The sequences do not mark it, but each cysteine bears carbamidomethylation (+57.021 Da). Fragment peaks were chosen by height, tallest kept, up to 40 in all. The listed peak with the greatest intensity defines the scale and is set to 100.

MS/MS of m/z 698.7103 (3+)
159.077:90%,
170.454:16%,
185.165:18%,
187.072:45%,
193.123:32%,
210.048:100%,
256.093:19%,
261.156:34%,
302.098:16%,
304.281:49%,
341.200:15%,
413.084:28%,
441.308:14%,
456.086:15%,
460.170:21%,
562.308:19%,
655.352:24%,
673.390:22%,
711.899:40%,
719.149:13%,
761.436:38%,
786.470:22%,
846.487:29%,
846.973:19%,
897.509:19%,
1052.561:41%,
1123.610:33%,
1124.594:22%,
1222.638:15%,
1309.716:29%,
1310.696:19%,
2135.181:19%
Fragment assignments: {"261.156": "y3 +GGK", "673.390": "y7", "786.470": "y8 +I", "1052.561": "y10 +HE", "1123.610": "y11 +A", "562.308": "y11^2+", "1309.716": "y13 +SV", "655.352": "y13^2+", "711.899": "y14^2+ +L", "761.436": "y15^2+ +V", "846.487": "y17^2+ +GI", "187.072": "b2 +DA", "302.098": "b3 +D", "460.170": "b5 +TG", "897.509": "y9-H2O", "159.077": "a2"}
Proposed sequence: DADTGIVLSVAHEIEGLLGGK
Confidence in the match: secure, 99%
Precursor mass error: +4.1 ppm | Cleavages seen: 12 of 20 | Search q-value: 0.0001 | Protein match: Splicing factor Cactin (TGGT1_244380, S7VMZ6) | Observed mass: 2093.109 Da | Order taken from the database: D1-A2, S9-V10, H12-E13, E15-L18, G19-K21

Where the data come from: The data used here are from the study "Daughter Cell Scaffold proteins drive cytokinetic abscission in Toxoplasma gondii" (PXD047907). Sample species: Toxoplasma gondii GT1. Sample details: material: tachyzoites. Digestion: trypsin. These spectra were measured on Q Exactive.